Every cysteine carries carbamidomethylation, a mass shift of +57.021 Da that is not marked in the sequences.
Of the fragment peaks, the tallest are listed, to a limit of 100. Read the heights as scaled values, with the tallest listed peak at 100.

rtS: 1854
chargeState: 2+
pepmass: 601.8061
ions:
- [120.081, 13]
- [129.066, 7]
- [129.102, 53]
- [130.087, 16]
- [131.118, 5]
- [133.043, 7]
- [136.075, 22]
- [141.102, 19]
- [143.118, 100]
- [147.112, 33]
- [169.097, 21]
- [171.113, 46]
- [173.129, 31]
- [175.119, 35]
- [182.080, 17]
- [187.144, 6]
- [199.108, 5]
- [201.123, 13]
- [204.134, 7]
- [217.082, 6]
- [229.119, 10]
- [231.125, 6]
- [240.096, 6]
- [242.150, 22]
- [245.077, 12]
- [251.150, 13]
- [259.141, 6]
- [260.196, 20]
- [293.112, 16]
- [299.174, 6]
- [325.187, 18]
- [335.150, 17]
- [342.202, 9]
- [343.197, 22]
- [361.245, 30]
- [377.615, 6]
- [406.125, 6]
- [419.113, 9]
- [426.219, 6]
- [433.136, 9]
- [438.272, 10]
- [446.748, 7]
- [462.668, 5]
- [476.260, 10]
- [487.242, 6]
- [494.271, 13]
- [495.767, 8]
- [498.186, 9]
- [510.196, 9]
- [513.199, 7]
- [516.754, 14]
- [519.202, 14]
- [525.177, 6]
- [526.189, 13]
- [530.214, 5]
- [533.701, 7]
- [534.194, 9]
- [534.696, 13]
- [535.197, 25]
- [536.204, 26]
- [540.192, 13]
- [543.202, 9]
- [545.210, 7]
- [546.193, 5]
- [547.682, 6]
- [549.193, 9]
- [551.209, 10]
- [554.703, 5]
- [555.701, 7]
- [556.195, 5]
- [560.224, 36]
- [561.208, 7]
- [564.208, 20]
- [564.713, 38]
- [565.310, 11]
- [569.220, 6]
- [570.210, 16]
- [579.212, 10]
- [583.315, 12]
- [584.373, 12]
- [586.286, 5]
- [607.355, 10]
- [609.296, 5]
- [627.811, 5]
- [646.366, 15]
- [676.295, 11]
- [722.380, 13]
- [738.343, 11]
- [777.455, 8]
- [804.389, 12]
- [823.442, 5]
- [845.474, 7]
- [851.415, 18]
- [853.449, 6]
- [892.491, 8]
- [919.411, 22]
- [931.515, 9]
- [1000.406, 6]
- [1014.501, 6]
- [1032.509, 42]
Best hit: AVIDKHIDEY - 99%
Monoisotopic mass: 1201.5979 Da
Error: -0.2 ppm
Backbone bonds with an ion: 7 of 9
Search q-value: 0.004
Source protein: Apolipoprotein A-I (LOC127362115, A0A8P4GDQ8)
Protein positions: 126-135
Protein's organism: Dicentrarchus labrax
Residues whose order the peaks leave open: A1-V2, H6-I7
Assigned peaks:
143.118 → a2
171.113 → b2
1032.509 → y8
136.075 → immonium Y
919.411 → y7
182.080 → y1
293.112 → y2-H2O
646.366 → b6-H2O
516.754 → y8++
494.271 → int(IDKH)
804.389 → y6
676.295 → y5
777.455 → b7
892.491 → b8
446.748 → b8++
1014.501 → y8-H2O

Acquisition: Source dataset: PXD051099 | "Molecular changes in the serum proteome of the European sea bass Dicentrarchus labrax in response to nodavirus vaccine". Biological source: Dicentrarchus labrax. Conditions of this sample: material: blood serum. The enzyme used for digestion was trypsin. The experiment used Orbitrap Exploris 480 as its mass spectrometer.